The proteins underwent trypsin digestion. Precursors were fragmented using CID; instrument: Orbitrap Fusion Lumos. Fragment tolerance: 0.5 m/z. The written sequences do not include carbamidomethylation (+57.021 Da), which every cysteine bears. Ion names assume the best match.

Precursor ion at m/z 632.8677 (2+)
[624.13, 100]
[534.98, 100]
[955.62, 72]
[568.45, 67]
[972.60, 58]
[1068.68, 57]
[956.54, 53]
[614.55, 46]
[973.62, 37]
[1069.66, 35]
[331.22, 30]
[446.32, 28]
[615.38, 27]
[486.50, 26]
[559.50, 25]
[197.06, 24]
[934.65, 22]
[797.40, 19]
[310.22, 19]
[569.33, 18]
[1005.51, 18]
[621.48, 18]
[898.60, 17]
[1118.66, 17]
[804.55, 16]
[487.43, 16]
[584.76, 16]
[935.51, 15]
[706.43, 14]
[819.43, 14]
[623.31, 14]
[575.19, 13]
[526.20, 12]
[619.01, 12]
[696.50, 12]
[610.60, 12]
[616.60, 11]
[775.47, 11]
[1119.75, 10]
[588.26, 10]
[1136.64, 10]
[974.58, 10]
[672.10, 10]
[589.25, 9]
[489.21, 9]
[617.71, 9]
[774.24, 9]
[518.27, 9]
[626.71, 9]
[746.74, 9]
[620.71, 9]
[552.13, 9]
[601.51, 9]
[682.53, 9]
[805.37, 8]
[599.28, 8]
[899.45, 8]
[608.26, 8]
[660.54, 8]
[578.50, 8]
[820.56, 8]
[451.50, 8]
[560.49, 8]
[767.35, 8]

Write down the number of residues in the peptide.
The peptide is 12 residues long.

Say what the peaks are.
197.06: b2, 310.22: b3, 331.22: y3, 446.32: y4, 534.98: y10++, 559.50: y5, 560.49: y5 isotope, 624.13: precursor-H2O++, 696.50: y6, 706.43: b7, 797.40: y7, 819.43: b8, 820.56: b8 isotope, 898.60: y8, 899.45: y8 isotope, 934.65: b9, 935.51: b9 isotope, 955.62: y9, 956.54: y9 isotope, 1005.51: b10, 1068.68: y10, 1069.66: y10 isotope, 1118.66: b11, 1119.75: b11 isotope

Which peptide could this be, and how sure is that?
PVIGTTHIDALK
How sure: 0.99

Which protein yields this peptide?
Succinate--CoA ligase [ADP-forming] subunit alpha (sucD, U1EX27), residues 186 to 197.